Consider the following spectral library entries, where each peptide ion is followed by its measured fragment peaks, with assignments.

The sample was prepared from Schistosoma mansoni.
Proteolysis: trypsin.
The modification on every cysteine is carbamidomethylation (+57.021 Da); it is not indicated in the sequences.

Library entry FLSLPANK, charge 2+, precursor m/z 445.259
70.066 / 0.309 P immonium
72.081 / 0.335
73.047 / 0.095
84.081 / 0.062 K-NH3 immonium
86.097 / 0.532 L/I immonium
89.071 / 0.119
91.058 / 0.120
110.071 / 0.220
115.087 / 0.068
120.081 / 1.000 F immonium
129.102 / 0.115 y1-H2O
141.102 / 0.057 internal PA-CO
157.097 / 0.137
167.055 / 0.125
169.097 / 0.106 internal PA
173.128 / 0.072
175.119 / 0.162
183.149 / 0.069 internal LP-CO
186.123 / 0.125
211.144 / 0.048 internal LP
226.118 / 0.046
233.164 / 0.338 a2
235.107 / 0.066
244.129 / 0.051 y2-NH3
261.156 / 0.219 b2
283.140 / 0.104 internal PAN
284.122 / 0.048
288.202 / 0.112
332.192 / 0.045 y3
359.027 / 0.336
412.219 / 0.053 y4-NH3
429.245 / 0.408 y4
451.265 / 0.074
516.314 / 0.056
564.352 / 0.073
587.350 / 0.106
629.361 / 0.074 b6
661.403 / 0.133
678.392 / 0.058
724.414 / 0.081
Confidence: secure, 99%

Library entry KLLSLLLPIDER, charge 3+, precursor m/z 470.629
102.055 / 0.099 E immonium
102.092 / 1.000
110.072 / 0.436
120.081 / 0.979
123.117 / 0.202
129.102 / 0.370
130.086 / 0.183
136.076 / 0.398
147.113 / 0.269
149.023 / 0.150
158.092 / 0.103 y1-NH3
173.128 / 0.125
175.119 / 0.493 y1
183.149 / 0.154
184.169 / 0.081
193.097 / 0.178
197.128 / 0.165
199.180 / 0.139
200.140 / 0.073
201.123 / 0.263
227.175 / 0.079
256.176 / 0.110
259.122 / 0.078
260.197 / 0.136
285.134 / 0.102
288.202 / 0.119
301.140 / 0.085
304.161 / 0.401 y2
305.187 / 0.081
317.176 / 0.136
359.240 / 0.141
362.170 / 0.088
369.322 / 0.120
419.188 / 0.125 y3
427.291 / 0.112 internal LLSL
532.271 / 0.082 y4
555.389 / 0.125 b5
586.365 / 0.174
629.326 / 0.481 y5
668.469 / 0.175 b6
Confidence: secure, 99%

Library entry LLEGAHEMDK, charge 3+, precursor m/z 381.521
84.044 / 0.075 E-H2O immonium
84.081 / 0.224 K-NH3 immonium
86.097 / 1.000 L/I immonium
101.071 / 0.032 internal GA-CO
102.055 / 0.068 E immonium
110.071 / 0.250 H immonium
120.081 / 0.121
129.066 / 0.026 internal GA
129.102 / 0.156 y1-H2O
130.086 / 0.117 y1-NH3
147.112 / 0.128 y1
175.118 / 0.082
187.144 / 0.097
197.128 / 0.068
199.180 / 0.115 a2
201.123 / 0.032
204.134 / 0.027
215.138 / 0.126 internal LE-CO
243.132 / 0.025 internal LE
262.139 / 0.039 y2
266.124 / 0.030 internal GAH
267.107 / 0.044 internal HE
285.227 / 0.025
349.161 / 0.059
374.214 / 0.049
377.156 / 0.075
395.166 / 0.061 internal EGAH
451.230 / 0.026
504.206 / 0.024 y4-H2O
506.199 / 0.062
513.176 / 0.027 internal HEMD
521.282 / 0.071
522.222 / 0.032 y4
531.267 / 0.026
632.313 / 0.031
641.234 / 0.024
659.284 / 0.075 y5
787.341 / 0.060 y7
856.389 / 0.025
898.370 / 0.037 y8-H2O
Confidence: secure, 99%

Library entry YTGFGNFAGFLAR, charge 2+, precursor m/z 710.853
101.071 / 0.108
102.055 / 0.128
110.071 / 0.527
120.081 / 1.000 F immonium
129.102 / 0.350
130.086 / 0.193
133.060 / 0.103
136.076 / 0.973 Y immonium
143.118 / 0.116
147.113 / 0.261
157.133 / 0.094
175.119 / 0.392 y1
177.102 / 0.142
192.102 / 0.323
197.128 / 0.105
200.139 / 0.091
201.123 / 0.131
231.096 / 0.105
237.122 / 0.293 a2
247.107 / 0.207 b2-H2O
259.091 / 0.186
260.196 / 0.087
265.118 / 0.110 b2
272.123 / 0.145
304.129 / 0.195 b3-H2O
317.175 / 0.098
369.249 / 0.093
401.165 / 0.105
409.186 / 0.091
508.250 / 0.143
563.331 / 0.277 y5
634.366 / 0.302 y6
650.337 / 0.091
781.433 / 0.225 y7
807.399 / 0.121
895.473 / 0.147 y8
920.485 / 0.091
952.500 / 0.529 y9
1099.566 / 0.101 y10
1156.587 / 0.392 y11
Confidence: secure, 99%

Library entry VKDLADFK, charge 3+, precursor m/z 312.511
71.086 / 0.038
72.081 / 0.961 V immonium
84.081 / 0.943 K-NH3 immonium
86.096 / 1.000 L/I immonium
88.039 / 0.102 D immonium
110.071 / 0.099
120.080 / 0.545 F immonium
129.102 / 0.805 y1-H2O
130.086 / 0.393 y1-NH3
133.060 / 0.049
136.076 / 0.125
139.123 / 0.225
147.113 / 0.706 y1
149.023 / 0.268
173.128 / 0.142
175.118 / 0.134
199.107 / 0.040
201.123 / 0.256 internal DL-CO
201.207 / 0.066
221.128 / 0.074
226.118 / 0.107
229.117 / 0.062 internal DL
235.106 / 0.160
244.128 / 0.076 internal KD
254.113 / 0.038
272.123 / 0.090
276.170 / 0.059 y2-H2O
279.206 / 0.043
294.181 / 0.473 y2
298.140 / 0.039
329.218 / 0.161
343.197 / 0.089 b3
357.213 / 0.037 internal KDL
369.213 / 0.101
375.234 / 0.071
385.208 / 0.125
409.207 / 0.120 y3
428.290 / 0.107
454.300 / 0.165
480.246 / 0.051 y4
Confidence: secure, 99%